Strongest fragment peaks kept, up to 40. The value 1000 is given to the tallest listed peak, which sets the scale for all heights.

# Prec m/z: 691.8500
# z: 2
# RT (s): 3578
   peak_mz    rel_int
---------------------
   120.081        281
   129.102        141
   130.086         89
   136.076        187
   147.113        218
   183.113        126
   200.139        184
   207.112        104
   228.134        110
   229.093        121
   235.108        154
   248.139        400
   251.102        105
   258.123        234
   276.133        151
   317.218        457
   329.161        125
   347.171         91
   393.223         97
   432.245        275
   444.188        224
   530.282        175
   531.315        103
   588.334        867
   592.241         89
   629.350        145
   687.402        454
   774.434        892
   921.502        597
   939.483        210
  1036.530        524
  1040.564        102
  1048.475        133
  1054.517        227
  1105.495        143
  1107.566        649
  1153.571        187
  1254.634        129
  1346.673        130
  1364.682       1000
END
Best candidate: QFADFSVGVDGLK
Est. probability: 99%
Modifications: none | Organism: Staphylococcus aureus | Precursor neutral mass: 1381.685 Da | Residues whose order the peaks leave open: G11-L12
Explained peaks:
mz,ion
120.081,imm. F
129.102,y_1-H2O
130.086,y_1-NH3
147.113,y_1
207.112,int FS-CO
235.108,int FS
248.139,a_2
258.123,b_2-H2O
276.133,b_2
317.218,y_3
329.161,b_3-H2O
347.171,b_3
432.245,y_4
444.188,b_4-H2O
531.315,y_5
588.334,y_6
592.241,b_5-NH3
687.402,y_7
774.434,y_8
921.502,y_9
1036.530,y_10
1048.475,b_10-H2O
1105.495,b_11-H2O
1107.566,y_11
1254.634,y_12

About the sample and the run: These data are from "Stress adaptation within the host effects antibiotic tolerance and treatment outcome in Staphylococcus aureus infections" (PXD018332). In terms of species, the sample is from Staphylococcus aureus. The sample: extract: insoluble protein fraction, trypsin digest. enzyme=trypsin. The instrument was Q Exactive.